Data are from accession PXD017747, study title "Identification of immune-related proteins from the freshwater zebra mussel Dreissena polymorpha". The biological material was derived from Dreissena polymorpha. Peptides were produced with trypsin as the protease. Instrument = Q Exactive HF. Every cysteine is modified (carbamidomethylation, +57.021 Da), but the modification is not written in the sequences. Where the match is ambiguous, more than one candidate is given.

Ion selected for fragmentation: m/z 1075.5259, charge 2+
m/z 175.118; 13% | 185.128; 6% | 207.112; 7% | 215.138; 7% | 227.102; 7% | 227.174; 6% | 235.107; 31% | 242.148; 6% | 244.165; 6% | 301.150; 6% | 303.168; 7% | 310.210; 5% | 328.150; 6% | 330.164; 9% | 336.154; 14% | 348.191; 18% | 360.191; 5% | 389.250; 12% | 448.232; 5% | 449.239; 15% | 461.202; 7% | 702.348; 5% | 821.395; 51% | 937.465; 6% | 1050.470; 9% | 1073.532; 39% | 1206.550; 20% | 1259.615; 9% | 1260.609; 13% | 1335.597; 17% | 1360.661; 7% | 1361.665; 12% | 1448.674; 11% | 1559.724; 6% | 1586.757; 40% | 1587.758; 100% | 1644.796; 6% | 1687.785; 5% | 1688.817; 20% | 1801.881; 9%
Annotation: 175.118 = y1, 330.164 = b3, 448.232 = y3, 461.202 = b4, 702.348 = b6, 821.395 = y6, 1050.470 = y8, 1206.550 = y10, 1335.597 = y11, 1448.674 = y12, 1559.724 = y13-NH3
Top hit: IDTMLQLEGVNDPFELCR - 0.90
Formula: C92H148N24O31S2
Monoisotopic mass: 2149.0184 Da
Mass error: +8.8 ppm
Matched intensity: 26%
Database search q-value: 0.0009
Species: Dreissena polymorpha
Measured neutral mass: 2149.037 Da
Order taken from the database: I1-T3, L5-Q6, G9-V10, N11-D12, P13-E15, L16-C17